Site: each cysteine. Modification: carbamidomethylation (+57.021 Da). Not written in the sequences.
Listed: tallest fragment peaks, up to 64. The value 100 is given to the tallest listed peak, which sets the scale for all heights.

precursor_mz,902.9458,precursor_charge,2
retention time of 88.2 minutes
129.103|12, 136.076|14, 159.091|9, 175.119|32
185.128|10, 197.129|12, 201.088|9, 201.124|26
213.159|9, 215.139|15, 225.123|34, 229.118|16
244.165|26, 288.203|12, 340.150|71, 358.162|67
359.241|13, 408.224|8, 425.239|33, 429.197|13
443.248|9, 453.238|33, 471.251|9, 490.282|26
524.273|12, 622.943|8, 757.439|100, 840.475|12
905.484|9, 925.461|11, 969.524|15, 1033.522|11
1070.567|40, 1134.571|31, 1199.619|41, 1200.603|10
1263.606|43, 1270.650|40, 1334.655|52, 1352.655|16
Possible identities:
1. ELDIAETEM(+15.99)PGLMALR - secure
Chemical formula: C76H129N19O27S2 | Error: +1.3 ppm | Intensity explained: 82% | Bond coverage: 10 of 15 | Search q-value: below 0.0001 | Protein: Adenosylhomocysteinase (ahcY, A1B5H5) | Protein positions: 18-33 | Observed mass: 1803.877 Da
Peak annotations: 175.119 y1 | 185.128 internal-IA | 201.088 internal-AE | 201.124 internal-LD-CO | 215.139 a2 | 225.123 b2-H2O | 229.118 internal-LD | 288.203 y2 | 340.150 b3-H2O | 358.162 b3 | 359.241 y3 | 429.197 internal-DIAE | 443.248 a4 | 453.238 b4-H2O | 471.251 b4 | 490.282 y4 | 524.273 b5-H2O | 757.439 y7 | 840.475 y8-CH4SO | 969.524 y9-CH4SO | 1033.522 y9 | 1070.567 y10-CH4SO | 1134.571 y10 | 1199.619 y11-CH4SO | 1263.606 y11 | 1270.650 y12-CH4SO | 1334.655 y12

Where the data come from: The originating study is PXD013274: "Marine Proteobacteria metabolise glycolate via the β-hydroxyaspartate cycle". Sample origin: Paracoccus denitrificans PD1222. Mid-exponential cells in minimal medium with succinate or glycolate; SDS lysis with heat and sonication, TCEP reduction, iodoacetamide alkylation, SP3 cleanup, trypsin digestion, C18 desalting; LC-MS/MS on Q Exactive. Recorded for this sample: strain: PD1222; material: cells; time: mid-exponential phase; extract: SDS lysate, tryptic peptides (SP3). Protease for the digest: trypsin. Mass spectrometer used: Q Exactive.